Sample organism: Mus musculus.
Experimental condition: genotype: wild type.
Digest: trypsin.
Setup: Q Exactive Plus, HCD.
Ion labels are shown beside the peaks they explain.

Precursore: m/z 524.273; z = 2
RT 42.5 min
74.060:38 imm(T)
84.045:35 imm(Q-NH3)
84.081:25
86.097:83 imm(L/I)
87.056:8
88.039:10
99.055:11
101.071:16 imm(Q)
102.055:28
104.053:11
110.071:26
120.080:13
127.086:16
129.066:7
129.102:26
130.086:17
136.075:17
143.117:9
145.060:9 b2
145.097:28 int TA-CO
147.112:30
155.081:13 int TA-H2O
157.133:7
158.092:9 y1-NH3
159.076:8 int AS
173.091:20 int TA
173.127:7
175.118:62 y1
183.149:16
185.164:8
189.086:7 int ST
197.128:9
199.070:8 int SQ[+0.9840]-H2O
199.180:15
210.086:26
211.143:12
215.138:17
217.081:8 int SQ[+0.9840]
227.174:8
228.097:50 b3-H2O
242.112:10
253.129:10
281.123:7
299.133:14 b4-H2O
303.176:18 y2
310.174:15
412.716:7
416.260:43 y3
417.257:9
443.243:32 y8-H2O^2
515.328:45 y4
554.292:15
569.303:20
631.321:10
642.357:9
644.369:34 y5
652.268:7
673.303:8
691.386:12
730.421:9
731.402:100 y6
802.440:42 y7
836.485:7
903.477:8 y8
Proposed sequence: GSTASQ[+0.9840]VLQR (near certain)
Mods: deamidation on Q6; Calculated monoisotopic mass: 1046.5356 Da; Explained intensity: 58%; Cleavages seen: 8 of 9; Protein match: Solute carrier family 25 member 3 (Slc25a3, Q8VEM8); Residues: 291-300; Organism: Mus musculus; Order taken from the database: G1-S2